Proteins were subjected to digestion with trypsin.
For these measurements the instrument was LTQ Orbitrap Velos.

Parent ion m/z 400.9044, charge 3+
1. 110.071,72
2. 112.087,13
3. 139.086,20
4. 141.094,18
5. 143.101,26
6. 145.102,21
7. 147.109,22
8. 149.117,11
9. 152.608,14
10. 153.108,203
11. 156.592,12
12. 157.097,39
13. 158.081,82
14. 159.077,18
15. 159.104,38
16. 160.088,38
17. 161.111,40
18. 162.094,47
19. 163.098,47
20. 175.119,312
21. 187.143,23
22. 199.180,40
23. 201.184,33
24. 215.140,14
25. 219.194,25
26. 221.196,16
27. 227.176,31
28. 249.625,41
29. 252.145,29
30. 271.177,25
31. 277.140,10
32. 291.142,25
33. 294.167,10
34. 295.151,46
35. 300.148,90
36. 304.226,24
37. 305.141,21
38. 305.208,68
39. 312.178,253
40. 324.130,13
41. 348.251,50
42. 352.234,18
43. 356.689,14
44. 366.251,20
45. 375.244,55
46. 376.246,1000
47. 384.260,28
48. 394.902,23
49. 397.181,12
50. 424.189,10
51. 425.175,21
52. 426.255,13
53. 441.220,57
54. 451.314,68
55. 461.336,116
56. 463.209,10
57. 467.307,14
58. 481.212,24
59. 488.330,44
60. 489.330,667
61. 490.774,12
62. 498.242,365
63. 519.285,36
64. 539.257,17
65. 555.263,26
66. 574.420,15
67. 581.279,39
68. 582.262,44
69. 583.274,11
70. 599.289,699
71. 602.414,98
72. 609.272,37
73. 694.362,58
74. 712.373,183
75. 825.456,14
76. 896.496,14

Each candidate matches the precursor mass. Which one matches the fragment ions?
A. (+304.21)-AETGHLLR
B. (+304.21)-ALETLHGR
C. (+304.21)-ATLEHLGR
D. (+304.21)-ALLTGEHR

D

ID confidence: firm
Peak annotations: 175.12 = y1+, 312.18 = y2+, 156.59 = y2++, 441.22 = y3+, 498.24 = y4+, 249.63 = y4++, 599.29 = y5+, 300.15 = y5++, 712.37 = y6+, 356.69 = y6++, 825.46 = y7+, 376.25 = b1+, 489.33 = b2+, 602.41 = b3+, 294.17 = y2-H2O+, 295.15 = y2-NH3+, 424.19 = y3-NH3+, 481.21 = y4-NH3+, 581.28 = y5-H2O+, 582.26 = y5-NH3+, 291.14 = y5-H2O++, 694.36 = y6-H2O+, 348.25 = a1+, 461.34 = a2+, 574.42 = a3+, 394.90 = parent-H2O+++, 159.08 = int(TG), 187.14 = int(LT-CO), 199.18 = int(LL-CO), 215.14 = int(LT), 227.18 = int(LL), 324.13 = int(GEH), 425.18 = int(TGEH), 110.07 = imm. H, 112.09 = imm. R-NH3